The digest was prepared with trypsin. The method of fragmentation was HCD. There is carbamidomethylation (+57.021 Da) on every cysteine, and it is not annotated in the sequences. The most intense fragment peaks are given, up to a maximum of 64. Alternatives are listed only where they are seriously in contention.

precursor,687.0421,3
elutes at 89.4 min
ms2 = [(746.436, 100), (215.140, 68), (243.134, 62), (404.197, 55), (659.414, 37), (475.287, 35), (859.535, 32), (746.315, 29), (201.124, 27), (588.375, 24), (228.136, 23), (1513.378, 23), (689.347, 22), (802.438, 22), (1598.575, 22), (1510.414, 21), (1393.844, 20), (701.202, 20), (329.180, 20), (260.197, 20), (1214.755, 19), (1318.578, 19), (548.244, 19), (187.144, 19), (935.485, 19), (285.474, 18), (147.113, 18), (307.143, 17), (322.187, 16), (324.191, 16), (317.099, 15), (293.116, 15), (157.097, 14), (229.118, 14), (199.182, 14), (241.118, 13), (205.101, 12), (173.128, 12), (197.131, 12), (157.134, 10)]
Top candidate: ELVPNGFSDQLLSALTNLK (prob. 90%)
PTMs: none | Monoisotopic mass: 2058.0997 Da | Precursor error: +2.3 ppm | Matched intensity: 50% | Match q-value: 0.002 | Measured neutral mass: 2058.104 Da
Peak assignments:
y1: 147.113
int(LS-28): 173.128
int(LS): 201.124
a2: 215.140
int(NL): 228.136
b2: 243.134
y2: 260.197
b3-18: 324.191
int(LTN): 329.180
y4: 475.287
y5: 588.375
y6: 659.414
y7: 746.436
y8: 859.535